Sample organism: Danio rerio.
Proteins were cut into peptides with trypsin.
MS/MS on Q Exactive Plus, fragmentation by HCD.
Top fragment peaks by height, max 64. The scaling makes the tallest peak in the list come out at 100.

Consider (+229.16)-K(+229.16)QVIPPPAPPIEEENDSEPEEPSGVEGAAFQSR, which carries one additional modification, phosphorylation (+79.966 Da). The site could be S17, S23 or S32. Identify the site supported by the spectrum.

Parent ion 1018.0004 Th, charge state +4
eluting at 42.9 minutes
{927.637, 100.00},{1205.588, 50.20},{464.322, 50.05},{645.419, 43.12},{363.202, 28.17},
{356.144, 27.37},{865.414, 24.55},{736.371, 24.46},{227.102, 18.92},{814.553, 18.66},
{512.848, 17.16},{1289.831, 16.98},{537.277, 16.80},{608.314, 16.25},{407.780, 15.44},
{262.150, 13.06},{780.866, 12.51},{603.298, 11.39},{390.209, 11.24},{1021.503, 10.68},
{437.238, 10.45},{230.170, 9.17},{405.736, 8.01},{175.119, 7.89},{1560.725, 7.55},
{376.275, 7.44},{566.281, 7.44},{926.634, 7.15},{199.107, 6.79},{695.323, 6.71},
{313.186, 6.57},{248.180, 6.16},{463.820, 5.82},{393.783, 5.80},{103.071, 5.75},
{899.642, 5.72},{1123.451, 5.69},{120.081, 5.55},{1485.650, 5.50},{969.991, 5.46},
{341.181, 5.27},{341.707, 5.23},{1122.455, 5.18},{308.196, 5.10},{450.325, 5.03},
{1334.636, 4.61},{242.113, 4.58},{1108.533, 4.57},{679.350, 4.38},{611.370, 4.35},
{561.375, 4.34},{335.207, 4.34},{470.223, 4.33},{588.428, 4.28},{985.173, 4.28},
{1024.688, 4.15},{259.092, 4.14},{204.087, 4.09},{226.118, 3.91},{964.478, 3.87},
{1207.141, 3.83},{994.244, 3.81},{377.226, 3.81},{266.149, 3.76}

The signal assigned to y12²⁺ at 603.298, y15²⁺ at 780.866 and y12 at 1205.588 is compatible with S17 and not with S23. Ion evidence (y7 at 736.371, y8 at 865.414 and y12 at 1205.588) fits S17, not S32. Site assignment: S17 ((+229.16)-K(+229.16)QVIPPPAPPIEEENDS(+79.97)EPEEPSGVEGAAFQSR).

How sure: 0.99
Peak identities:
m/z 175.119: y1
m/z 262.150: y2
m/z 390.209: y3
m/z 537.277: y4
m/z 608.314: y5
m/z 679.350: y6
m/z 736.371: y7
m/z 865.414: y8
m/z 964.478: y9
m/z 1021.503: y10
m/z 1108.533: y11
m/z 1205.588: y12
m/z 603.298: y12²⁺
m/z 1334.636: y13
m/z 1560.725: y15
m/z 780.866: y15²⁺
m/z 814.553: b3
m/z 407.780: b3²⁺
m/z 927.637: b4
m/z 464.322: b4²⁺
m/z 1024.688: b5
m/z 512.848: b5²⁺
m/z 561.375: b6²⁺
m/z 1289.831: b8
m/z 645.419: b8²⁺
m/z 899.642: a4
m/z 199.107: internal EP-CO
m/z 227.102: internal EP
m/z 242.113: internal PSG
m/z 259.092: internal EE
m/z 266.149: internal PPA
m/z 308.196: internal IPP
m/z 341.181: internal PSGV
m/z 356.144: internal EPE
m/z 363.202: internal PPPA
m/z 437.238: internal PPIE
m/z 470.223: internal PSGVE
m/z 566.281: internal PPIEE
m/z 695.323: internal PPIEEE
m/z 120.081: imm. F
m/z 230.170: whole tag